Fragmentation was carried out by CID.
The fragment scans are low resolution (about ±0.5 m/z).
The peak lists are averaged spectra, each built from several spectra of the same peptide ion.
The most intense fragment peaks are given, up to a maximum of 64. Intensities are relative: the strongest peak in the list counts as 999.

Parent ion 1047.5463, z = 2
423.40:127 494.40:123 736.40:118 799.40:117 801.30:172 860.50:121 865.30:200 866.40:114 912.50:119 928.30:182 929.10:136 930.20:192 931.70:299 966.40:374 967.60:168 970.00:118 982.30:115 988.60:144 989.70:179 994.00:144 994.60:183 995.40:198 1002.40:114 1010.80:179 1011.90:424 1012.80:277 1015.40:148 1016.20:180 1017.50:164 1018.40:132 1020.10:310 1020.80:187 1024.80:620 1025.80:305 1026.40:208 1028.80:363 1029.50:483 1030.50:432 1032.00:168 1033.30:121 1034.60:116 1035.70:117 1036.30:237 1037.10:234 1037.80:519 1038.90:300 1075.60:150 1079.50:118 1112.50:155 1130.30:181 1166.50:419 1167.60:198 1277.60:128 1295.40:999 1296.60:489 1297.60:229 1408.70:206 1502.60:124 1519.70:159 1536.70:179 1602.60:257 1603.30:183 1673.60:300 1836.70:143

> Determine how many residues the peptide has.
The peptide is 18 residues long.

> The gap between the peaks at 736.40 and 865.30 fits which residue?
Here the gap is 128.90, a match for glutamate (E) with its residue mass of 129.04.

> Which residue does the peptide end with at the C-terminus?
K = lysine.

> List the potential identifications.
TDLEVQLETLSEELAYLK (prob. 99%)

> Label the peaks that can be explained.
m/z 423.40: y3
m/z 494.40: y4
m/z 736.40: y6
m/z 799.40: b7
m/z 865.30: y7
m/z 866.40: y7 13C
m/z 928.30: b8
m/z 1029.50: b9
m/z 1166.50: y10
m/z 1167.60: y10 13C
m/z 1277.60: y11-H2O
m/z 1295.40: y11
m/z 1296.60: y11 13C
m/z 1408.70: y12
m/z 1519.70: y13-NH3
m/z 1536.70: y13

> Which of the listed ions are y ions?
y3, y4, y6, y7, y10, y11, y12 and y13.